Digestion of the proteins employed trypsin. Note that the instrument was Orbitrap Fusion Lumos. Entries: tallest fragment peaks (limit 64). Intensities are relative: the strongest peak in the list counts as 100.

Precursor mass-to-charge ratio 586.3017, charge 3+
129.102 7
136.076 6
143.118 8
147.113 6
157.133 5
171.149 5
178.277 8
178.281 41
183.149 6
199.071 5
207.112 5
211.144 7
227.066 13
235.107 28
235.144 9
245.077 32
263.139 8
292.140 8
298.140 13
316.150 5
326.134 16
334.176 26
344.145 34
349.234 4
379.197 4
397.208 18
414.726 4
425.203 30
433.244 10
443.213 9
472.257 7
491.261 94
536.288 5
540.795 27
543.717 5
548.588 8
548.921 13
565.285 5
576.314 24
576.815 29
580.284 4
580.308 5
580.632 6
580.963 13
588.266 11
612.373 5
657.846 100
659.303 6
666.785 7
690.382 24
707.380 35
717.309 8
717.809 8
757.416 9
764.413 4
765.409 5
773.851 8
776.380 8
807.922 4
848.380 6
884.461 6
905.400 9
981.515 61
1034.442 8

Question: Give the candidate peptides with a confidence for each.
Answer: EDVVYAVPGHPFVAEK
Confidence in the match: 99%

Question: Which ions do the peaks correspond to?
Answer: {"y12(2+)": 657.846, "y9(2+)": 491.261, "y9": 981.515, "y13(2+)": 707.380, "b3": 344.145, "b2": 245.077, "b4-H2O": 425.203, "y11(2+)+i": 576.815, "internal YA": 235.107, "y10(2+)": 540.795, "internal VYA": 334.176, "y11(2+)": 576.314, "y6": 690.382, "b3-H2O": 326.134, "b2-H2O": 227.066, "b5-H2O": 588.266, "internal VVYA": 433.244, "b4": 443.213, "internal VY-CO": 235.144, "internal PGH": 292.140, "b7": 776.380, "internal VY": 263.139, "y1-H2O": 129.102, "b6-H2O": 659.303, "y8": 884.461, "imm(Y)": 136.076, "y1": 147.113, "internal YA-CO": 207.112, "a3": 316.150}

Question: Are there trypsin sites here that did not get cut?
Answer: No missed cleavages.

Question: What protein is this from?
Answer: Uncharacterized protein YabN (yabN, P37556), residues 83 to 98.

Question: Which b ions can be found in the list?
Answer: b2, b3, b4 and b7.

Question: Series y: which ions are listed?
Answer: y1, y6, y8, y9, y10, y11, y12 and y13.